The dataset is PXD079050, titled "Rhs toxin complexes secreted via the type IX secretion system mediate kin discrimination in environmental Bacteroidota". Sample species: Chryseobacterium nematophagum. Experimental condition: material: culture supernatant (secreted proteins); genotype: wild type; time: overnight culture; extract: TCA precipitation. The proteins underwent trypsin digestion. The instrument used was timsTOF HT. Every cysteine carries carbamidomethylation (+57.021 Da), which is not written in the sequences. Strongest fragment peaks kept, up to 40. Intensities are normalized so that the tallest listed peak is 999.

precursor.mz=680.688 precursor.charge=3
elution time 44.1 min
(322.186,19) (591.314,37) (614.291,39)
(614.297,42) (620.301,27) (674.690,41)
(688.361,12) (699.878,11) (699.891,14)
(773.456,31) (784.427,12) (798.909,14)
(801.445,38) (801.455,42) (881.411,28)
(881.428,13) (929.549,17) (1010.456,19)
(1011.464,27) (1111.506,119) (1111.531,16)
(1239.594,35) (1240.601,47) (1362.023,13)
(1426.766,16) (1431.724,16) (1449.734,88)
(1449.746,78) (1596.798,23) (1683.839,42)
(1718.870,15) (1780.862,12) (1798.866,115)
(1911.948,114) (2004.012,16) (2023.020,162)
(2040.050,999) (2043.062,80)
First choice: KLDSFPLKTEN(-17.03)GIYEFR
Assignment confidence: favoured
Precursor neutral mass: 2039.042 Da
Fragment ions: 322.186 -> y2; 591.314 -> b5; 614.291 -> y4; 620.301 -> y10^2; 674.690 -> parent-H2O^3; 688.361 -> b6; 773.456 -> a7; 784.427 -> b7-NH3; 798.909 -> y13^2; 801.455 -> b7; 881.411 -> y7; 929.549 -> b8; 1010.456 -> y8; 1111.506 -> y9; 1239.594 -> y10; 1240.601 -> y10+i; 1426.766 -> b13; 1431.724 -> y12-H2O; 1449.734 -> y12; 1596.798 -> y13; 1683.839 -> y14; 1718.870 -> b15; 1780.862 -> y15-H2O; 1798.866 -> y15; 1911.948 -> y16; 2040.050 -> parent